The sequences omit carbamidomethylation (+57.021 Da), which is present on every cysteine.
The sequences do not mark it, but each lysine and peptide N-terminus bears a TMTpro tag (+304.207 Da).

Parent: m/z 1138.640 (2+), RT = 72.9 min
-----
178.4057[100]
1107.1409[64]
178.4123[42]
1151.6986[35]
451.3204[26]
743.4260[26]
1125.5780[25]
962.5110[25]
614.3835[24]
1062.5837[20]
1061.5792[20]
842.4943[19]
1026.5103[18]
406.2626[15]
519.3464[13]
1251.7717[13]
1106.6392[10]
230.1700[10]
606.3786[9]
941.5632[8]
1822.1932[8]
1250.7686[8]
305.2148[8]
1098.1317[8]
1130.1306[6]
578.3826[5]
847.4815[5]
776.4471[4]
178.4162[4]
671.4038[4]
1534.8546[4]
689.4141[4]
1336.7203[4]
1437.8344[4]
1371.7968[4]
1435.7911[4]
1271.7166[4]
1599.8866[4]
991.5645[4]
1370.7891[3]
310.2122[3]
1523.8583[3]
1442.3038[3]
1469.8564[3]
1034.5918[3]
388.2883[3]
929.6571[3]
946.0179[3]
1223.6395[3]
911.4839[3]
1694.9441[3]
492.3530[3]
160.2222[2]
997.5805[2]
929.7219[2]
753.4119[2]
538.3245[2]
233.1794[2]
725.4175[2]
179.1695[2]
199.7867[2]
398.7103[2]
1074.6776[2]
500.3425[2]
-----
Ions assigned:
- y1+, 451.3204
- y2+, 614.3835
- y3+, 743.4260
- y4+, 842.4943
- y5+, 941.5632
- y7+, 1151.6986
- y8+, 1250.7686
- y11+, 1523.8583
- b1+, 406.2626
- b2+, 519.3464
- b3+, 606.3786
- b4+, 753.4119
- b6+, 911.4839
- b7+, 1026.5103
- b8+, 1125.5780
- y3-H2O+, 725.4175
- b4-CH4SO+, 689.4141
- b5-CH4SO+, 776.4471
- b6-CH4SO+, 847.4815
- b7-CH4SO+, 962.5110
- b8-CH4SO+, 1061.5792
- b10-CH4SO+, 1271.7166
- b11-CH4SO+, 1370.7891
- b12-CH4SO+, 1469.8564
- a3+, 578.3826
- precursor-CH4SO++, 1106.6392
- precursor-NH3++, 1130.1306
- int. VPL, 310.2122
- int. PLVVE, 538.3245
- tag ion, 305.2148
- b8-CH4SO+ 13C, 1062.5837
- y8+ 13C, 1251.7717
- b11-CH4SO+ 13C, 1371.7968
Best match: TLSM(ox)SADVPLVVEYK
Confidence in the match: 99%
Molecular formula: C90[13C]14H172N18[15N]4O31S
Share of listed intensity explained: 55%
Bond coverage: 12 of 14
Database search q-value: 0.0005
Measured neutral mass: 2275.265 Da
Specificity: one end was not made by the enzyme

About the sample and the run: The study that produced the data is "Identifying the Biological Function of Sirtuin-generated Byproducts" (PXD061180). Organism: Homo sapiens. HCT116 NP-40 lysates treated 30 min with 1 mM metabolite or water, heated 48-58 °C, soluble fraction pooled, SP3 trypsin/LysC digestion, TMTpro labelling, basic RP fractionation (12 fractions), nanoLC-MS/MS on Orbitrap Fusion Lumos, HCD MS2. Sample conditions: strain: HCT116; material: cell lysate; extract: soluble fraction after 48-58 °C heat gradient; multiplexed treatments: water control, O-acetyl-ADP-ribose, ADP-ribose, nicotinamide, NAD, AMP (1 mM each). The sample was digested using trypsin. Mass spectrometer: Orbitrap Fusion Lumos. Fragmentation method: HCD.